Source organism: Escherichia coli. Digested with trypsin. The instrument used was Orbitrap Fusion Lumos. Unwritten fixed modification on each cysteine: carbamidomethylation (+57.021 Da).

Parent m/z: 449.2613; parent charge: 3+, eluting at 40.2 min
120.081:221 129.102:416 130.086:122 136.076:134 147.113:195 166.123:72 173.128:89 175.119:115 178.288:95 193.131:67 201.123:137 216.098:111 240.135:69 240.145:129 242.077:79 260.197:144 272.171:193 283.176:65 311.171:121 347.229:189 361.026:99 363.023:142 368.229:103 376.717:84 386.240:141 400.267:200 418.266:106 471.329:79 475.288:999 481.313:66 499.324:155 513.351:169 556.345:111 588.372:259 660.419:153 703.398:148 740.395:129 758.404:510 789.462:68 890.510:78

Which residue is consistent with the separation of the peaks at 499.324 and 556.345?
The spacing comes out at 57.021. That corresponds to glycine (G), residue mass 57.021.

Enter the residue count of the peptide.
14 amino acid residues.

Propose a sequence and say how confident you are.
1. KLGSIGSDLGASIK	0.99

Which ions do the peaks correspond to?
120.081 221 ?
129.102 416 y1-H2O
130.086 122 y1-NH3
136.076 134 ?
147.113 195 y1
166.123 72 ?
173.128 89 ?
175.119 115 ?
178.288 95 ?
193.131 67 ?
201.123 137 y4-NH3^2+
216.098 111 int GAS
240.135 69 ?
240.145 129 ?
242.077 79 ?
260.197 144 y2
272.171 193 ?
283.176 65 ?
311.171 121 ?
347.229 189 y3
361.026 99 ?
363.023 142 ?
368.229 103 b4-H2O
376.717 84 ?
386.240 141 b4
400.267 200 ?
418.266 106 y4
471.329 79 a5
475.288 999 y5
481.313 66 b5-H2O
499.324 155 b5
513.351 169 ?
556.345 111 b6
588.372 259 y6
660.419 153 ?
703.398 148 y7
740.395 129 b8-H2O
758.404 510 b8
789.462 68 ?
890.510 78 ?

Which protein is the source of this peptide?
Sec-independent protein translocase protein TatA (tatA, P69430), residues 24 to 37.

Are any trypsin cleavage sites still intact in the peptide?
After K1; 1 in total.

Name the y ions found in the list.
y1, y2, y3, y4, y5, y6 and y7.

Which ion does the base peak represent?
At m/z 475.288: y5, corresponding to the last 5 residues (GASIK), charge 1+.